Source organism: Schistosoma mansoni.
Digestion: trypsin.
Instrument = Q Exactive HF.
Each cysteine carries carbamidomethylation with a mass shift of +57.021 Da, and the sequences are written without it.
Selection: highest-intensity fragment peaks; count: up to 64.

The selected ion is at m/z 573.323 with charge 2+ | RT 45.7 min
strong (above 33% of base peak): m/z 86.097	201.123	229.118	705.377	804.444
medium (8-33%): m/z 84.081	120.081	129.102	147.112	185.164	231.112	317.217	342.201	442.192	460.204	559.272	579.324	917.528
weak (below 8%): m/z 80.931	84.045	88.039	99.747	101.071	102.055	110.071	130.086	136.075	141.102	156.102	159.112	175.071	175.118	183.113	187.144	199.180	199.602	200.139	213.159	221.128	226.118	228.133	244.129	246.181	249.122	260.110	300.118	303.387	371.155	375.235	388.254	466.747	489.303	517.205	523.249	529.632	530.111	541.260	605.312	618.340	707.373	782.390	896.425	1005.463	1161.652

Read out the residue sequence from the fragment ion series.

The precursor ion (m/z 573.323, charge 2+) has a neutral mass of 1144.631 Da.

y ions read from the C-terminal end; the starting point is water plus a proton (19.018):
y1 147.112: +128.094 = K
y2 246.181: +99.069 = V
y3 317.217: +71.036 = A
y4 388.254: +71.037 = A
y5 489.303: +101.049 = T
y6 618.340: +129.037 = E
y7 705.377: +87.037 = S
y8 804.444: +99.067 = V
y9 917.528: +113.084 = L/I
Intact peptide (MH+) less the final y ion: 228.11 = a gap (could be D + L/I, or E + V, or M + P, in either order)

b ions: N-terminus first, starting mass one proton (1.007):
b2 229.118: +228.111 = a gap (could be D + L/I, or E + V, or M + P, in either order)
b3 342.201: +113.083 = L/I

Together the steps give [228.111]LVSETAAVK, with each open stretch written as its mass. Any L could be I.

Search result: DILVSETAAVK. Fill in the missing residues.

- DI: calculated 228.111, observed 228.111
Calculated mass 1144.634 Da; observed 1144.631 Da.

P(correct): 99%
Peak identities:
147.112 y1
246.181 y2
317.217 y3
388.254 y4
489.303 y5
618.340 y6
705.377 y7
804.444 y8
917.528 y9
229.118 b2
342.201 b3
129.102 y1-H2O
130.086 y1-NH3
88.039 a1
201.123 a2
185.164 internal LV-CO
213.159 internal LV
226.118 internal TAA-H2O
244.129 internal TAA
84.045 imm E-H2O
84.081 imm K-NH3
86.097 imm L/I
102.055 imm E